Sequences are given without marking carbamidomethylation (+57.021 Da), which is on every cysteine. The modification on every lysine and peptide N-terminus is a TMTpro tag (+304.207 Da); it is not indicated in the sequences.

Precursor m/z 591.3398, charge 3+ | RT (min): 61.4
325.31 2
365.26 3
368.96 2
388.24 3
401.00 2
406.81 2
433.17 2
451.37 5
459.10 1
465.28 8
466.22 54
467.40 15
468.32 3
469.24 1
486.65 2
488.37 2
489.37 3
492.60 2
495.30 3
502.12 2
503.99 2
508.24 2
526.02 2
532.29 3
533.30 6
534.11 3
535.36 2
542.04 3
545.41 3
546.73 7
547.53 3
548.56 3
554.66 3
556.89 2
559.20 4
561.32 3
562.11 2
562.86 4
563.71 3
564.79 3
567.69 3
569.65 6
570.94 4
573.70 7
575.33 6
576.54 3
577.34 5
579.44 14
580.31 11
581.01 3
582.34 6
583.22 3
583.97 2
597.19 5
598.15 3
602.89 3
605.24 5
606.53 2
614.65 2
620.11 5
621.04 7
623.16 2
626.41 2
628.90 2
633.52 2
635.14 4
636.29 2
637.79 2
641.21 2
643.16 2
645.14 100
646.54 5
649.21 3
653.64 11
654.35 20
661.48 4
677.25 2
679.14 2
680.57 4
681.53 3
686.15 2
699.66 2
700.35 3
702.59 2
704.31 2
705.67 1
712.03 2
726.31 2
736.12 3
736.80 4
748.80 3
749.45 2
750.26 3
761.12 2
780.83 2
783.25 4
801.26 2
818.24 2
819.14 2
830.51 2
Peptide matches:
  AQTPQVYTIPPPR, fair, 65%
Observed mass: 1770.998 Da
Peaks accounted for: 466.22 (y4) | 579.44 (y5) | 654.35 (b9++) | 645.14 (b9-H2O++) | 467.40 (y4 M+1)

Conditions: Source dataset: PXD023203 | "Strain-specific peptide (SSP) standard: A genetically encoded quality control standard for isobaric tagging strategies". The sample was prepared from Mus musculus. Mouse liver proteins digested with trypsin, peptides labelled with TMTpro 16-plex, pooled 1:1 across channels, C18 SPE; Orbitrap Eclipse LC-MS with hrMS2, SPS-MS3 or RTS-MS3 acquisition, with or without FAIMS. Conditions of this sample: material: liver; mixed channels: liver from 8 mouse strains (129S1/SvImJ, A/J, C57BL/6J, CAST/EiJ, NOD/ShiLtJ, NZO/HlLtJ, PWK/PhJ, WSB/EiJ). The digestion used trypsin. Fragmentation was carried out by CID, with Orbitrap Eclipse as the instrument. Low-resolution MS/MS; allow 0.5 m/z on fragment masses.